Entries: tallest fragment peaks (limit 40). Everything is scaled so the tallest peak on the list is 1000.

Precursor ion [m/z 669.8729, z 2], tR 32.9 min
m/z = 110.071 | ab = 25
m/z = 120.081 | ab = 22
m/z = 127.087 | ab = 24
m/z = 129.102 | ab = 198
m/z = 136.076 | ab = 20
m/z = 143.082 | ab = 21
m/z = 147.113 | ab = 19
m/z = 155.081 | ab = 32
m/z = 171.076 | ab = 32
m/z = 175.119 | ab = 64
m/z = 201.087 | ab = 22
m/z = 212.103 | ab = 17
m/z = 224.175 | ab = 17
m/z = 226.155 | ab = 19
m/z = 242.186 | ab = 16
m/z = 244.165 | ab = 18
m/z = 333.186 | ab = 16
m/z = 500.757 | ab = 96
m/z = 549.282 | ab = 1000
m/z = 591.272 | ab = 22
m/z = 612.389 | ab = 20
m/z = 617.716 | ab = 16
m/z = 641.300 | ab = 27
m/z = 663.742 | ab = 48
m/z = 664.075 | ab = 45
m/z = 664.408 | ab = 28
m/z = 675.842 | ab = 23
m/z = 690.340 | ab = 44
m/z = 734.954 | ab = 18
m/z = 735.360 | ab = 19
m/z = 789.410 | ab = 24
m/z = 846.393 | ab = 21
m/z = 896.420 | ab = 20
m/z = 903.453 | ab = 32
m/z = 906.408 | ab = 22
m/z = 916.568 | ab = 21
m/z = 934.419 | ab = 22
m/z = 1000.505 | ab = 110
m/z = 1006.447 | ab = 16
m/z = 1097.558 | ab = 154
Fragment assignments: y10(2+) at 549.282; y10 at 1097.558; y9 at 1000.505; y9(2+) at 500.757; y1 at 175.119; y6 at 690.340; y8 at 903.453; y7 at 789.410; y5 at 591.272; b2-H2O at 224.175; internal-PN at 212.103; y3 at 333.186; b2 at 242.186
Sequences that fit:
1) KLPPNVVEESAR [99%]
Calculated monoisotopic mass: 1337.7303 Da
Cleavages seen: 8 of 11
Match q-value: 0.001
Termini: one end was not made by the enzyme

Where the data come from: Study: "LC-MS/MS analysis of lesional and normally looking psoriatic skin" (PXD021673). The sample comes from Homo sapiens. Conditions of this sample: material: healthy skin; clinical group: healthy volunteer. Digested with trypsin. The instrument in this experiment was Q Exactive; ions were fragmented by HCD.